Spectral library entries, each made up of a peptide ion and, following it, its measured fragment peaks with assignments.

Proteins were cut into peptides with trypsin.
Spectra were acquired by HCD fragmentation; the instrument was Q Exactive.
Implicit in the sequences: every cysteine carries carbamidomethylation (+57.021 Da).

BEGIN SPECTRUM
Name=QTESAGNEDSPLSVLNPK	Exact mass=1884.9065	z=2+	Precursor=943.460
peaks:
130.086,6 [y1-17]
136.075,9
140.070,15
147.113,16 [y1]
184.108,11
185.092,18 [internal-SP]
194.092,6
195.076,11
199.071,16 [internal-ES-18]
202.118,11 [a2]
212.103,25 [b2-18]
213.087,22 [b2-17]
217.081,7 [internal-ES]
226.155,15 [y2-18]
230.113,28 [b2]
231.097,6 [internal-TE]
239.113,6
244.165,100 [y2]
280.165,8 [internal-SPL-18]
298.175,9 [internal-SPL]
324.118,17
341.145,21 [b3-18]
341.181,19 [y3-17]
342.129,13 [b3-17]
358.208,52 [y3]
359.155,11 [b3]
393.139,10
410.166,8
411.150,34
428.177,14 [b4-18]
429.159,15 [b4-17]
446.188,6 [b4]
471.292,31 [y4]
481.203,9
482.186,21
499.214,11 [b5-18]
570.360,15 [y5]
624.370,10 [internal-PLSVLN]
657.392,23 [y6]
800.303,9 [b8-17]
855.871,8
867.528,43 [y8]
914.348,6 [b9-18]
925.948,6
926.447,8
934.455,13 [p-18^2]
934.955,34
954.560,33 [y9]
1001.378,6 [b10-18]
1002.374,7 [b10-18 isotope]
1069.588,24 [y10]
1180.631,6
1198.633,16 [y11]
1312.673,13 [y12]
1313.676,14 [y12 isotope]
1352.678,8 [y13-17]
1369.696,35 [y13]
1370.698,38 [y13 isotope]
1440.728,11 [y14]
1441.735,15 [y14 isotope]
1527.764,13 [y15]
1528.766,19 [y15 isotope]
1625.746,8
1657.810,10
END SPECTRUM
Confidence: 0.99

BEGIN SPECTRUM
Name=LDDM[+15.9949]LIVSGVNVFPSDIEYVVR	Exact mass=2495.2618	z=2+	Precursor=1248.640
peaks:
175.119,18 [y1]
182.044,6
261.126,8 [internal-M[+15.9949]L]
263.069,21 [internal-DM[+15.9949]]
274.187,8 [y2]
300.118,5 [internal-PSD]
344.144,19 [b3]
373.255,7 [y3]
374.210,11 [internal-M[+15.9949]LI]
376.153,24 [internal-DM[+15.9949]L]
378.096,35 [internal-DDM[+15.9949]]
388.080,5
406.091,6
457.240,5
463.185,6 [a4]
473.169,10 [b4-18]
489.237,13 [internal-DM[+15.9949]LI]
491.180,66 [b4]
512.270,6
536.318,19 [y4]
540.265,15 [b5-64]
558.257,5
559.241,9
576.269,38 [a5]
586.253,10 [b5-18]
590.248,5
604.264,54 [b5]
625.354,5
639.334,6
653.349,13 [y11-18^2]
658.309,5
665.361,10 [y5]
672.325,5
673.282,5
689.355,10 [a6]
703.330,15
717.348,16 [b6]
752.415,6 [b7-64]
778.444,46 [y6]
816.416,7 [b7]
980.504,5 [y8]
1059.540,5 [b10]
1060.539,6 [y9-17]
1077.556,77 [y9]
1224.625,59 [y10]
1323.692,13 [y11]
1324.697,13 [y11 isotope]
1420.716,5 [y12-17]
1421.709,6 [y12-17 isotope]
1437.735,44 [y12]
1438.738,47 [y12 isotope]
1536.802,11 [y13]
1537.807,13 [y13 isotope]
1593.825,36 [y14]
1594.827,51 [y14 isotope]
1663.839,7 [y15-17]
1680.856,75 [y15]
1681.859,100 [y15 isotope]
1762.915,5
1779.925,51 [y16]
1780.928,83 [y16 isotope]
1893.009,14 [y17]
1894.011,23 [y17 isotope]
2007.102,4
END SPECTRUM
Confidence: 0.99

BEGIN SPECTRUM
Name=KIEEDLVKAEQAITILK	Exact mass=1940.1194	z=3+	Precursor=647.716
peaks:
136.076,98
143.118,20
147.113,96 [y1]
157.134,21
159.092,73
166.098,20
173.129,19
175.119,33
185.129,17
185.165,24
187.144,24 [y3^2]
197.129,17
197.165,42
201.087,24
201.123,31
207.113,32
213.087,18
215.139,35
229.119,21
233.165,24
234.145,29
235.108,26
239.114,45
240.098,23
242.186,37 [b2]
243.134,22
258.109,21
260.197,88 [y2]
329.145,16 [internal-AEQ]
373.281,18 [y3]
374.119,20 [internal-EED]
404.250,20
474.329,38 [y4]
487.204,34 [internal-IEED]
557.845,24 [y10^2]
582.288,17
586.272,20
587.412,17 [y5]
615.299,23 [b5]
620.326,47
642.040,25 [p-17^3]
642.649,23
658.450,25 [y6]
695.372,19
713.431,34
728.384,39 [b6]
767.394,76
772.879,21
775.925,24 [b14-18^2]
776.427,25 [b14-18^2 isotope]
781.883,22
786.510,22 [y7]
827.450,66 [b7]
850.481,45 [y15^2]
853.419,100
858.922,20
880.477,23
907.020,32 [y16^2]
908.937,19
915.550,43 [y8]
925.427,20
926.428,23
986.588,70 [y9]
1114.683,45 [y10]
END SPECTRUM
Confidence: 0.99

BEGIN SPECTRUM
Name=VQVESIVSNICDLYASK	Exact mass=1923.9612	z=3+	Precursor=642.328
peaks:
136.076,30 [Y immonium]
147.113,23 [y1]
159.091,22
169.097,10 [internal-VS-18]
173.128,13 [internal-SI-28]
175.119,15
183.113,11 [internal-SI-18]
185.128,9
186.123,42
187.107,11 [internal-VS]
199.180,19
200.139,21 [a2]
201.123,24 [internal-SI]
202.082,23 [internal-SN]
211.107,22 [b2-17]
214.118,28
215.139,10
226.118,19
227.175,14
228.134,76 [b2]
229.118,24 [internal-VE]
234.144,31 [y2]
270.144,14
276.064,20 [internal-CD]
282.181,12
298.139,23 [internal-VES-18]
305.181,40 [y3]
312.155,13
315.166,13 [internal-SNI]
316.150,16 [internal-VES]
327.202,43 [b3]
338.182,11
349.700,13
357.176,12 [internal-QVE]
389.148,30 [internal-ICD]
410.240,10
411.222,17
429.231,9 [internal-VESI]
440.286,10
456.244,14 [b4]
468.245,38 [y4]
473.282,13
487.297,10
509.309,15
525.266,17 [b5-18]
539.282,12
543.277,13 [b5]
581.329,29 [y5]
618.310,11
638.349,32 [b6-18]
656.361,30 [b6]
683.345,36 [y12-17^2]
696.355,36 [y6]
698.394,79
788.379,11
797.461,16
852.375,15
856.385,100 [y7]
935.447,10
969.469,21 [y8]
999.442,15
1083.511,9 [y9]
1153.518,12 [y10-17]
1170.544,22 [y10]
END SPECTRUM
Confidence: 0.99

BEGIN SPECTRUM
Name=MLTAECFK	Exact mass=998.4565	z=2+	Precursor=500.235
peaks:
70.066,1
72.081,4
74.061,10 [T immonium]
83.927,1
84.045,3 [E-18 immonium]
84.081,9 [K-17 immonium]
86.097,34 [L/I immonium]
91.925,1
98.097,1
102.055,3 [E immonium]
104.053,64 [M immonium]
116.071,2
120.081,6 [F immonium]
129.066,2
129.102,11 [y1-18]
130.086,4 [y1-17]
133.043,4 [C(cam) immonium]
143.118,4
145.097,5 [internal-TA-28]
147.076,2
147.112,9 [y1]
155.081,2 [internal-TA-18]
161.092,3
169.133,2
171.076,1
171.113,1
172.115,40
173.092,7 [internal-TA]
185.165,2
187.144,2 [internal-LT-28]
189.087,2
197.128,2 [internal-LT-18]
200.110,1
201.087,2 [internal-AE]
215.139,4 [internal-LT]
217.137,100 [a2]
245.131,15 [b2]
280.111,4 [internal-CF-28]
290.080,4 [internal-EC]
294.180,11 [y2]
302.134,4 [internal-TAE]
308.105,2 [internal-CF]
319.160,2
328.168,1 [b3-18]
346.179,2 [b3]
361.117,3 [internal-AEC]
371.155,1
389.181,1
425.708,2 [y7-18^2]
434.171,1
448.685,2
454.211,13 [y3]
462.164,3 [internal-TAEC]
480.190,1
491.229,2 [p-18^2]
565.243,4 [y4-18]
583.253,7 [y4]
618.342,1
654.290,11 [y5]
755.337,30 [y6]
759.434,1
765.319,4
850.411,3 [y7-18]
868.421,6 [y7]
END SPECTRUM
Confidence: 0.99

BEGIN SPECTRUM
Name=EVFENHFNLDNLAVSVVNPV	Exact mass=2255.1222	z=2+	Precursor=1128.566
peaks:
159.112,7 [internal-VS-28]
187.107,11 [internal-VS]
201.123,8 [a2]
212.102,6 [internal-NP]
214.118,7 [internal-VN]
215.139,100 [y2]
225.123,4
228.134,4 [internal-NL]
229.118,7 [b2]
230.077,4 [internal-DN]
240.134,7 [internal-AVS-18]
253.118,6
258.144,4 [internal-AVS]
268.165,4 [internal-VSV-18]
286.175,6 [internal-VSV]
293.112,4
295.128,18
311.170,8 [y3-18]
312.155,14 [y3-17]
329.181,24 [y3]
343.160,6 [internal-NLD]
400.218,6 [internal-SVVN]
623.284,5 [b10^2]
671.792,5 [b11-17^2]
680.301,18 [b11^2]
680.802,19 [b11^2 isotope]
722.843,4
723.339,5
727.836,5 [b12-18^2]
728.336,13 [b12-17^2]
736.842,20 [b12^2]
737.344,27 [b12^2 isotope]
756.329,8 [b6]
763.853,5 [b13-17^2]
764.349,5 [b13-17^2 isotope]
772.361,7 [b13^2]
772.862,9 [b13^2 isotope]
903.399,8 [b7]
1000.432,4
1017.441,8 [b8]
1130.524,8 [b9]
1227.540,4 [b10-18]
1228.539,4 [b10-18 isotope]
1245.552,12 [b10]
1341.582,4 [b11-18]
1342.580,7 [b11-18 isotope]
1359.594,13 [b11]
1360.595,16 [b11 isotope]
1445.681,4
1455.659,5 [b12-17]
1472.680,11 [b12]
1473.681,15 [b12 isotope]
1526.700,8 [b13-17]
1543.715,12 [b13]
1544.718,17 [b13 isotope]
1625.764,4 [b14-17]
1642.784,8 [b14]
1643.786,12 [b14 isotope]
1711.805,5 [b15-18]
1712.806,8 [b15-18 isotope]
1730.821,4
1811.875,4
1928.955,5
2043.000,5
END SPECTRUM
Confidence: 0.99